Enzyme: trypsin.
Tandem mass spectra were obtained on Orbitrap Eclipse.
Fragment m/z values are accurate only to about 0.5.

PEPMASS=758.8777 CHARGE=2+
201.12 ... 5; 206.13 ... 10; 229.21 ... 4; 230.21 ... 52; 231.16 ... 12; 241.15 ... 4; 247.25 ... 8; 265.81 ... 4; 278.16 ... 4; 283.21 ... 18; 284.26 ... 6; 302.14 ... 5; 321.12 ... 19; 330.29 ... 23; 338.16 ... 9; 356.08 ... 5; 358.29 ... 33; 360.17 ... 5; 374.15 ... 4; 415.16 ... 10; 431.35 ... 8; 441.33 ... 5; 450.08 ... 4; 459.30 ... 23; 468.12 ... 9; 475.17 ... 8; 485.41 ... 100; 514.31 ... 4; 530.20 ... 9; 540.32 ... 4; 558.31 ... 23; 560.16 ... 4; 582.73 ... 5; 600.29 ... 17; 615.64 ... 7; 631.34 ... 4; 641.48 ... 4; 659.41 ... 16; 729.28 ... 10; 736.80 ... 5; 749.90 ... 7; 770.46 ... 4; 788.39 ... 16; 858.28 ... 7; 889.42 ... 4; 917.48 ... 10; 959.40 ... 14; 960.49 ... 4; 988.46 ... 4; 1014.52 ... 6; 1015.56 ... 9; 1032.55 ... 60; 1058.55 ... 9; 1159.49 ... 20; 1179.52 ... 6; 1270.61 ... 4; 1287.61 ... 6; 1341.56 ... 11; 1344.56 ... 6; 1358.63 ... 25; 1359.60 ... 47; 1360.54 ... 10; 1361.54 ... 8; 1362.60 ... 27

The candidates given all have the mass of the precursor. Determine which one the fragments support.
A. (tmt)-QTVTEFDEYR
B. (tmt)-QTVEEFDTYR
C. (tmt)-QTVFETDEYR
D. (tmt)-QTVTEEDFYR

Option: D; peptide: (tmt)-QTVTEEDFYR. Compare the matched b and y ions: 14 for A, 9 for B, 10 for C and 17 for D.

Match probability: 0.99
Interpreted peaks: y2 338.16, y3 485.41, y4 600.29, y5 729.28, y6 858.28, y7 959.40, y8 1058.55, y9 1159.49, b1 358.29, b2 459.30, b3 558.31, b4 659.41, b5 788.39, b6 917.48, b7 1032.55, b8 1179.52, y2-NH3 321.12, b2-H2O 441.33, b3-H2O 540.32, b4-H2O 641.48, b5-H2O 770.46, b7-H2O 1014.52, b7-NH3 1015.56, a1 330.29, a2 431.35, a4 631.34, a6 889.42, precursor-H2O^2+ 749.90, y7 iso1 960.49